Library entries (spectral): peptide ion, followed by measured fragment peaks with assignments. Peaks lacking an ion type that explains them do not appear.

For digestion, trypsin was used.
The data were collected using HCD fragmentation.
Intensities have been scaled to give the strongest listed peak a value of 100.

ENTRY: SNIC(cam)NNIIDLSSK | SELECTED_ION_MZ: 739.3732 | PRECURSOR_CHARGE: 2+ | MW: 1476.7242
# Ion m/z,Int. (%),annotation
174.088,8,a2
185.057,10,b2-NH3
200.138,6,int(NI-CO)
202.083,100,b2
216.136,7,y2-H2O
228.137,7,int(NI)
234.145,12,y2
315.166,23,b3
321.179,23,y3
389.122,6,int(C(cam)NN)
434.264,16,y4
502.209,10,int(NIC(cam)N)
549.291,27,y5
662.375,37,y6
775.455,9,y7
799.335,6,b7-NH3
889.495,18,y8
1003.546,27,y9
1146.567,9,y10-NH3
1163.583,46,y10
1276.657,9,y11
$$$$
Probability correct: 99%

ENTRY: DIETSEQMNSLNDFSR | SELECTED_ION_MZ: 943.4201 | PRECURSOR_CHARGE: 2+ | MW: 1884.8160
# Ion m/z,Int. (%),annotation
175.120,13,y1
199.072,5,int(SE-H2O)
201.124,100,a2
213.088,7,int(ET-H2O)
217.082,6,int(SE)
229.118,39,b2
231.097,5,int(ET)
262.152,15,y2
358.161,29,b3
409.221,31,y3
441.197,9,b4-H2O
446.192,5,int(TSEQ)
459.211,13,b4
524.248,15,y4
528.234,14,b5-H2O
638.292,29,y5
657.270,9,b6-H2O
751.374,16,y6
803.344,5,b7
838.409,34,y7
935.422,9,y8-NH3
952.449,50,y8
1066.458,7,y9-NH3
1083.487,52,y9
1193.539,6,y10-H2O
1194.519,15,y10-NH3
1211.552,46,y10
1322.590,6,y11-H2O
1323.572,9,y11-NH3
1340.582,30,y11
1410.598,10,y12-NH3
1427.628,48,y12
1528.676,34,y13
1639.714,5,y14-H2O
1657.710,9,y14
$$$$
Probability correct: 99%